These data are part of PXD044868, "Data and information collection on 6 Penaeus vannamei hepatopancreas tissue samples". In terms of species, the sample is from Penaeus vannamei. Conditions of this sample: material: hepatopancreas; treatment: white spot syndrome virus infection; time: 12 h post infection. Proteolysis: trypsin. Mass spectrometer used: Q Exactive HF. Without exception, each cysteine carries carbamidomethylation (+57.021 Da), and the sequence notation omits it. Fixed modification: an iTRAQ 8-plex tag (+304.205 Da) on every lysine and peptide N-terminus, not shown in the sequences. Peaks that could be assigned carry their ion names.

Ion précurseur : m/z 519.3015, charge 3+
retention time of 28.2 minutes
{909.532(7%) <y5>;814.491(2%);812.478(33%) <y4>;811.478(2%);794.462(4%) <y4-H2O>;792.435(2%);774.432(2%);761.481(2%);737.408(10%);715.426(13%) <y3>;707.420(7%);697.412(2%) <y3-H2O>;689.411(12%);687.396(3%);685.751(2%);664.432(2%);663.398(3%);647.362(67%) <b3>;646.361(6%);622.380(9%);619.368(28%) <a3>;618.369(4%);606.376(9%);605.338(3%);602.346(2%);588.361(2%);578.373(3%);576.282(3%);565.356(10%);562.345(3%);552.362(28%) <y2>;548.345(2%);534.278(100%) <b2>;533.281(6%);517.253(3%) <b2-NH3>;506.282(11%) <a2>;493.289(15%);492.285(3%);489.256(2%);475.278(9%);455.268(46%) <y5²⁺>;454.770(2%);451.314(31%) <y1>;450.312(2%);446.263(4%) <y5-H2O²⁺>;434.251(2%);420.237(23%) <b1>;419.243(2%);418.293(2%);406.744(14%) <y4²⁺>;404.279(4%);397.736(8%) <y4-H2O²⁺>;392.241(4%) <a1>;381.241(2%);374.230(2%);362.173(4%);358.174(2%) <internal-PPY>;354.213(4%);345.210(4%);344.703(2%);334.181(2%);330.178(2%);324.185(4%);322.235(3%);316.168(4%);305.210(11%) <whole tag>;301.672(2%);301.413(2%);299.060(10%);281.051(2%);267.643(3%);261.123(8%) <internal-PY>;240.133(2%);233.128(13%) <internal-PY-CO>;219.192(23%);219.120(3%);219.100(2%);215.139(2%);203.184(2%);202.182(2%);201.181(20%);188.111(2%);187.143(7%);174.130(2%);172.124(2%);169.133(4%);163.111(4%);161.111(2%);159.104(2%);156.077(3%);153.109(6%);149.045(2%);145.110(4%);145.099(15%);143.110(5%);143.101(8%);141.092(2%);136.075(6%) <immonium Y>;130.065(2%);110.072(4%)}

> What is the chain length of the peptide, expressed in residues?
Number of residues: 8.

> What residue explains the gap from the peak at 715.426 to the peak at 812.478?
The step is 97.052; proline (P) has residue mass 97.053 and matches it.

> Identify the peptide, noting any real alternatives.
DNLPPYTK
Estimated confidence: secure

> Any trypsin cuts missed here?
No.